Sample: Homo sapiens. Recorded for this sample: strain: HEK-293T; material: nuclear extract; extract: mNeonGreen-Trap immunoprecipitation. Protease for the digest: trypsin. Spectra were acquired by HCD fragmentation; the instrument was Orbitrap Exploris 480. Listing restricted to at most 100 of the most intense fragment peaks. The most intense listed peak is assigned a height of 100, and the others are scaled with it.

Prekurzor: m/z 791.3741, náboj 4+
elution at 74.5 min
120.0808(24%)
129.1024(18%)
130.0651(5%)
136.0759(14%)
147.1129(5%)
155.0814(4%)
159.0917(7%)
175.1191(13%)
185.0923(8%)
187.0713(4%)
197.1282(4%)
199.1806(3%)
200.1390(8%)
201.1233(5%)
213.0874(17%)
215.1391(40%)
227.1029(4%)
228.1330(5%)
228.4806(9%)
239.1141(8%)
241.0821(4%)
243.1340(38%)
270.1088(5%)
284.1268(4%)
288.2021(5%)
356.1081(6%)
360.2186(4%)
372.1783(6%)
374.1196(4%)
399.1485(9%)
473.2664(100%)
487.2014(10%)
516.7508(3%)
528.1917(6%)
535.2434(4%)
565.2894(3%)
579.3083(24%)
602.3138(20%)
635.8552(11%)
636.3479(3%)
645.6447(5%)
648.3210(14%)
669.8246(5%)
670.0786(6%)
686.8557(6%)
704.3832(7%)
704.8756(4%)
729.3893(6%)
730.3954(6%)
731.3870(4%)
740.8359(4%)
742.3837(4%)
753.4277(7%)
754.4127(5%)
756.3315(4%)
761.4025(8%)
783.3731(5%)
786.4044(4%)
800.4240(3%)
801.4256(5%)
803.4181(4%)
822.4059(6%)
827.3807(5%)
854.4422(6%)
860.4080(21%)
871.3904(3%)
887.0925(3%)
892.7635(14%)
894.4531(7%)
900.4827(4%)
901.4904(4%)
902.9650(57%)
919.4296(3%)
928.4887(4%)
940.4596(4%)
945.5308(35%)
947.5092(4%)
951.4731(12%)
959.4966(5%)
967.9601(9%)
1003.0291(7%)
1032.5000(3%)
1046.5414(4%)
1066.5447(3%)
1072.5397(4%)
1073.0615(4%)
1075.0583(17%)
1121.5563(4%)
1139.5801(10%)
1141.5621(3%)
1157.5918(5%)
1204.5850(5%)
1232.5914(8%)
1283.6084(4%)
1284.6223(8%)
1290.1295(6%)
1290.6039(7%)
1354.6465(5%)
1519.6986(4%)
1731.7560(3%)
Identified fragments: y1 = 175.1191 | y5^2 = 360.2186 | y7 = 945.5308 | y7^2 = 473.2664 | y9 = 1157.5918 | y9^2 = 579.3083 | y10^2 = 635.8552 | y11^2 = 704.3832 | y12^2 = 761.4025 | y13^2 = 854.4422 | y14^2 = 902.9650 | y14^3 = 602.3138 | y15^2 = 959.4966 | y16^2 = 1003.0291 | y17^2 = 1046.5414 | y18^2 = 1075.0583 | y19^2 = 1139.5801 | y21^2 = 1232.5914 | y22^2 = 1290.1295 | y22^3 = 860.4080 | y23^3 = 892.7635 | b2 = 243.1340 | b3 = 372.1783 | b4 = 487.2014 | y7-NH3 = 928.4887 | y14-NH3^2 = 894.4531 | y18-NH3^2 = 1066.5447 | a2 = 215.1391 | internal-DP-CO = 185.0923 | internal-GE = 187.0713 | internal-SI = 201.1233 | internal-DP = 213.0874 | internal-PE = 227.1029 | internal-PDG = 270.1088 | internal-EED-H2O = 356.1081 | internal-EED = 374.1196 | internal-PDGE = 399.1485 | internal-PDGEE = 528.1917 | internal-PWNH = 535.2434 | imm. F = 120.0808 | imm. W = 159.0917
Top hit: LEEDPDGEEGSSIPWNHLPDPEIFRQR (prob. 99%)
Modifications: none; Elemental formula: C138H204N38O48; Explained intensity: 65%; Source protein: Zinc finger protein 24 (ZNF24, P17028); Residues: 28-54; Precursor neutral mass: 3161.467 Da